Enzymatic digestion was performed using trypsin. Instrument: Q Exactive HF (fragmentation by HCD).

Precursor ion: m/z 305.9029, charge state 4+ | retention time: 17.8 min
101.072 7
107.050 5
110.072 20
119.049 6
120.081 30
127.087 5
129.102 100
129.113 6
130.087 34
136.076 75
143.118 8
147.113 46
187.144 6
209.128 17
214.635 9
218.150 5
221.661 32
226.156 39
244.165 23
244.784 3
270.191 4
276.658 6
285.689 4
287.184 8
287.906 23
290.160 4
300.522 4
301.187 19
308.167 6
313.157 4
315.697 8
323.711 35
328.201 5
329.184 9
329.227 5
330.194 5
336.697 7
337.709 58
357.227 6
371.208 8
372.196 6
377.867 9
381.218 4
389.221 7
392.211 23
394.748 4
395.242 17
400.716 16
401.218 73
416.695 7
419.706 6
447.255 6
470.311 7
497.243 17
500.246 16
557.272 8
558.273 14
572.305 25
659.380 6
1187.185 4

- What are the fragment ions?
  - 147.113: y1
- 244.165: y2
- 308.167: y5++
- 416.695: y7++
- 226.156: b2
- 389.221: b3
- 129.102: y1-H2O
- 130.087: y1-NH3
- 209.128: b2-NH3
- 371.208: b3-H2O
- 372.196: b3-NH3
- 110.072: immonium H
- 136.076: immonium Y

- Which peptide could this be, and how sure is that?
  KPYCNAHYPK
P(correct): 98%

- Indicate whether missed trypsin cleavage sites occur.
  Count: 0.

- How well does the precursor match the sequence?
  m/z calculated: 305.9025. Resulting error: +1.4 ppm.